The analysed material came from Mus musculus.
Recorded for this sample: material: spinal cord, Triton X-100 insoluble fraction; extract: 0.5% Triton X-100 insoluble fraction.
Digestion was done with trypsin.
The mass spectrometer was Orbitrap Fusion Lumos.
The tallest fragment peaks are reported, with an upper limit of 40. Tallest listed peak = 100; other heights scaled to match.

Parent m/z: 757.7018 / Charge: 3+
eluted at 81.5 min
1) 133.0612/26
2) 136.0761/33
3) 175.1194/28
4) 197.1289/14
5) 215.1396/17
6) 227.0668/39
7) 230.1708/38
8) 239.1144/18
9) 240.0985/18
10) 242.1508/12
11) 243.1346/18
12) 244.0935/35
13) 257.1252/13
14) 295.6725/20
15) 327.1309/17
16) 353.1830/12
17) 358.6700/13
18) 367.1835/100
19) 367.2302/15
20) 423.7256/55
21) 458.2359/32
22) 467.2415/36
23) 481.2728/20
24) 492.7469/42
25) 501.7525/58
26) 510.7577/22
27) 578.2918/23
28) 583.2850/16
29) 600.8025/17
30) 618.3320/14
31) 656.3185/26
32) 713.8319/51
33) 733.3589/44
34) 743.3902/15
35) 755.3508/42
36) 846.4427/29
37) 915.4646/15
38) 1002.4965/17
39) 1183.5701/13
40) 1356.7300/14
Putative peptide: [TMT6plex]-HNHDLSSYQDTIQQLEN
Confidence in the match: 99%
Elemental formula: C93[13C]4H148N27[15N]O35 | Backbone bonds with an ion: 11 of 16 | Protein match: Neurofilament medium polypeptide (Nefm, P08553) | Protein positions: 350-366 | Protein's organism: Mus musculus | Precursor neutral mass: 2270.084 Da | Cleavage: one end was not made by the enzyme
Peak identities: 367.1835 [b(4)++], 501.7525 [b(7)-H2O++], 423.7256 [b(5)++], 713.8319 [b(10)++], 733.3589 [b(4)], 755.3508 [b(11)-H2O++], 230.1708 [cleaved tag], 467.2415 [b(6)++], 244.0935 [y(2)-H2O], 136.0761 [immonium Y], 458.2359 [b(6)-H2O++], 846.4427 [b(5)], 133.0612 [y(1)], 656.3185 [b(9)++], 510.7577 [b(7)++], 481.2728 [b(2)], 243.1346 [internal LE], 215.1396 [internal TI], 1002.4965 [b(7)-H2O], 583.2850 [b(8)-H2O++], 915.4646 [b(6)-H2O], 367.2302 [b(1)], 618.3320 [b(3)], 197.1289 [internal TI-H2O], 257.1252 [internal QQ], 358.6700 [b(4)-NH3++], 1183.5701 [b(8)], 242.1508 [internal IQ]